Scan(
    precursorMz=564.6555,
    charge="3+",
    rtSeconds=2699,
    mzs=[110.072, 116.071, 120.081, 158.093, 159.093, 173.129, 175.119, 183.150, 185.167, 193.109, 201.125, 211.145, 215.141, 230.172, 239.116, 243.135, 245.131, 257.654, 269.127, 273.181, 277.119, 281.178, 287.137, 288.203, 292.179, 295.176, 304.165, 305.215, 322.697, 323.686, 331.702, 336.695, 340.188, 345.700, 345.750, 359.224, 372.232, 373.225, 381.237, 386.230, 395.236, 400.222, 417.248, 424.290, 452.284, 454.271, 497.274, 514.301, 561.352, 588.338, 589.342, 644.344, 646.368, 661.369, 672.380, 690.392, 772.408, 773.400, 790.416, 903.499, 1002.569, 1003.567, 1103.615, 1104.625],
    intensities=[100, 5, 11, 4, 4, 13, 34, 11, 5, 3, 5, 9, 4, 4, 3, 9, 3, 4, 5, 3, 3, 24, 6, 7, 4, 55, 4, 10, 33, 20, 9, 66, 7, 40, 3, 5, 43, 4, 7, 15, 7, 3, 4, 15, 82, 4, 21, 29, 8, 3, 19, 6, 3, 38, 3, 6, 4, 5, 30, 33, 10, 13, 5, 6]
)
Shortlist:
1) [TMTpro]-FHTVIEFPLER	0.99
Monoisotopic mass: 1690.9367 Da
Error: +4.7 ppm
Protein: Rho GTPase-activating protein 32 (Arhgap32, Q811P8)
Protein's organism: Mus musculus
Neutral mass: 1690.945 Da
Residues the ladder does not order: none
Matched peaks: H immonium at 110.07 | F immonium at 120.08 | y1-NH3 at 158.09 | int TV-CO at 173.13 | y1 at 175.12 | int PL-CO at 183.15 | int TV at 201.13 | int PL at 211.15 | int IE-CO at 215.14 | int HT at 239.12 | int IE at 243.14 | int FP at 245.13 | y4 2+ at 257.65 | int EF at 277.12 | y2-NH3 at 287.14 | b2 2+ at 295.18 | y2 at 304.17 | cleaved tag at 305.22 | b3-H2O 2+ at 336.70 | int PLE at 340.19 | b3 2+ at 345.70 | b4-H2O 2+ at 386.23 | b4 2+ at 395.24 | y3-NH3 at 400.22 | y3 at 417.25 | a1 at 424.29 | b1 at 452.28 | y4-NH3 at 497.27 | y4 at 514.30 | a2 at 561.35 | b2 at 589.34 | y5-NH3 at 644.34 | y5 at 661.37 | b3-H2O at 672.38 | b3 at 690.39 | y6-H2O at 772.41 | y6 at 790.42 | y7 at 903.50 | y8 at 1002.57 | y9 at 1103.62 | y9 isotope at 1104.63

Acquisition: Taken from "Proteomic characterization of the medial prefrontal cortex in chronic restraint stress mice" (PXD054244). Organism(s): Mus musculus. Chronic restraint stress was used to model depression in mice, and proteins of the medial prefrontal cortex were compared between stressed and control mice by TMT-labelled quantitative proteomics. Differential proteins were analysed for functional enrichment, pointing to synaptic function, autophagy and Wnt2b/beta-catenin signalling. The sample: material: medial prefrontal cortex. For digestion, trypsin was used. Acquisition was done on Orbitrap Fusion Lumos.